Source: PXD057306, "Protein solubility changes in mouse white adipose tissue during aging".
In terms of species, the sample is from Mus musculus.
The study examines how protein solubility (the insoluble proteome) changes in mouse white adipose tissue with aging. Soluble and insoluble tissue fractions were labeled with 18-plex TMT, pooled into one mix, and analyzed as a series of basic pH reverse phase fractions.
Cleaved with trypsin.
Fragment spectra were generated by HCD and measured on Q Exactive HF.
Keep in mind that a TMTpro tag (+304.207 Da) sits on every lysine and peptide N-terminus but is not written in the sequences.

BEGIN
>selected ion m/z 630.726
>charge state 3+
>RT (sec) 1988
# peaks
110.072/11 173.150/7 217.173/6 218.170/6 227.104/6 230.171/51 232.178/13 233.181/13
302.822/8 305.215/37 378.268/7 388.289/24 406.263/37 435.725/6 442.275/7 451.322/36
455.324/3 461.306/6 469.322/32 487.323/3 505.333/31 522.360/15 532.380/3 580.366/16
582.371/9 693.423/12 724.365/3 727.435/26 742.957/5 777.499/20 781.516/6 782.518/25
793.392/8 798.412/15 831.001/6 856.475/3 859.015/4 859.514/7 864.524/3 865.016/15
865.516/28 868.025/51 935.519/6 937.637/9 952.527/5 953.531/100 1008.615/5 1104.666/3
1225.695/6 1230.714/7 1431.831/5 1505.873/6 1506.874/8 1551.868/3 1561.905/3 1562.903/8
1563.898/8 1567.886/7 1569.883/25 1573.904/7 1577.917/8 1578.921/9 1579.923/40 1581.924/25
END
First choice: TVKPEFEK
Conf.: very strong
Could also be: none close
Cleavages seen: 7 of 7
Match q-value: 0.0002
Protein match: Atrial natriuretic peptide receptor 3 (Npr3, P70180)
Peak identities: 305.215 is whole tag; 378.268 is a1; 406.263 is b1; 451.322 is y1; 469.322 is b3++; 487.323 is b2-H2O; 505.333 is b2; 580.366 is y2; 582.371 is b5++; 693.423 is y6++; 727.435 is y3; 742.957 is y7++; 856.475 is y4; 935.519 is y5-H2O; 937.637 is b3; 953.531 is y5